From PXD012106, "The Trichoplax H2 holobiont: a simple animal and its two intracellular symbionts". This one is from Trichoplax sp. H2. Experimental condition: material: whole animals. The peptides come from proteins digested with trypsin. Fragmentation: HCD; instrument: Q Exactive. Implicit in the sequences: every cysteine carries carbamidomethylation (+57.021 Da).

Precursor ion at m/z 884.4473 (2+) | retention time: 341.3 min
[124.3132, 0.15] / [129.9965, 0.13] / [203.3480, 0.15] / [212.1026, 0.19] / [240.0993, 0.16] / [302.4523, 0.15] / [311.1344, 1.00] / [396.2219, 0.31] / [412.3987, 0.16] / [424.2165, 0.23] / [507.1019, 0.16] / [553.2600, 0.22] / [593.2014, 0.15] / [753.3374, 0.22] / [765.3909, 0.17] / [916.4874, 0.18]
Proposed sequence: [Gln->pyro-Glu]-QQALEAEVAANEDRIK - 90%
Modifications: cyclisation to pyroglutamate on the N-terminus | Precursor error: +0.1 ppm | Share of listed intensity explained: 67% | Measured neutral mass: 1766.880 Da | Stretches of unproven order: Q1-Q2, A6-E7, A9-K16
Peak assignments:
[124.3132, 0.15] "?" / [129.9965, 0.13] "?" / [203.3480, 0.15] "?" / [212.1026, 0.19] "a2" / [240.0993, 0.16] "b2" / [302.4523, 0.15] "?" / [311.1344, 1.00] "b3" / [396.2219, 0.31] "a4" / [412.3987, 0.16] "?" / [424.2165, 0.23] "b4" / [507.1019, 0.16] "?" / [553.2600, 0.22] "b5" / [593.2014, 0.15] "?" / [753.3374, 0.22] "b7" / [765.3909, 0.17] "?" / [916.4874, 0.18] "y8"